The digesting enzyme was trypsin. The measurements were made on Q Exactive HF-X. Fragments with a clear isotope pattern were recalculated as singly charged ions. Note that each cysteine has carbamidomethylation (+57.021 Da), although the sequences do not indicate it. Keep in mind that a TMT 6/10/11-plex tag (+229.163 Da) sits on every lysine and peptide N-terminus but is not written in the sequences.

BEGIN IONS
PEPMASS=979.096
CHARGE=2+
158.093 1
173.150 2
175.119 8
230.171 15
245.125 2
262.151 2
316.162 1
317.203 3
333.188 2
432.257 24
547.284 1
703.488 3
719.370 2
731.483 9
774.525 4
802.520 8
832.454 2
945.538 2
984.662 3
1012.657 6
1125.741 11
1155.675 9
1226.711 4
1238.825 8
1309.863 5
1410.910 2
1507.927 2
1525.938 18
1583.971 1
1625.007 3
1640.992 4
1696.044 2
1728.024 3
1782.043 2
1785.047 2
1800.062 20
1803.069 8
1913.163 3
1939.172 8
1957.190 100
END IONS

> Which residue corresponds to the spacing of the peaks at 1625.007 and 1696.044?
Gap of 71.037 observed, consistent with residue mass 71.037 for alanine (A).

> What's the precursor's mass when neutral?
Taking the proton mass 1.00728 off the m/z and then multiplying by 2 gives 1956.177 Da.

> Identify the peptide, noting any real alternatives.
SGKAPILIATDVASR (0.99)

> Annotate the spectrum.
p at 1957.19; y4 at 432.26; b11 at 1525.94; intact tag at 230.17; b7 at 1125.74; y11 at 1155.68; b3 at 731.48; b8 at 1238.83; y1 at 175.12; b4 at 802.52; b6 at 1012.66; b9 at 1309.86; y12 at 1226.71; y14 at 1640.99; a4 at 774.53; b12 at 1625.01; a3 at 703.49; b1 at 317.20; a6 at 984.66; y7 at 719.37; b13 at 1696.04; y3 at 333.19; y2-NH3 at 245.13; b10 at 1410.91; b11-H2O at 1507.93; y9 at 945.54; y8 at 832.45; y2 at 262.15; y1-NH3 at 158.09; y5 at 547.28; y3-NH3 at 316.16; y13 at 1583.97